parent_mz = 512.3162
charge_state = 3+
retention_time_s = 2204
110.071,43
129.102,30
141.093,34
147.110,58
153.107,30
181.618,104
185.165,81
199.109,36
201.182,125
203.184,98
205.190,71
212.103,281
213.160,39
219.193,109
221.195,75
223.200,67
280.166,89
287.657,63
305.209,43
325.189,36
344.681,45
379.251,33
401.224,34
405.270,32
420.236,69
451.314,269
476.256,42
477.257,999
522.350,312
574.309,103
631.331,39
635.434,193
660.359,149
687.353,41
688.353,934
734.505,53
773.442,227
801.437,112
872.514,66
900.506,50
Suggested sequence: (+304.21)-D(+57.02)PNIVIAK(+304.21)
Estimated confidence: 0.75
Alternatives: none close
Precursor neutral mass: 1533.927 Da
Assigned peaks: 451.31 (y1) | 522.35 (y2) | 635.43 (y3) | 734.51 (y4) | 477.26 (b1) | 574.31 (b2) | 688.35 (b3) | 801.44 (b4) | 900.51 (b5) | 660.36 (a3) | 773.44 (a4) | 185.17 (internal IV-28) | 212.10 (internal PN) | 213.16 (internal IV) | 305.21 (cleaved tag)

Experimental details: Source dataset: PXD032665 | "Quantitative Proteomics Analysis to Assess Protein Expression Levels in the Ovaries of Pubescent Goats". Sample organism: Capra hircus. Recorded for this sample: strain: Anhui white goat; material: ovary; itraq mix: prepubertal and pubertal ovaries. Digest: trypsin. Source instrument: Q Exactive HF.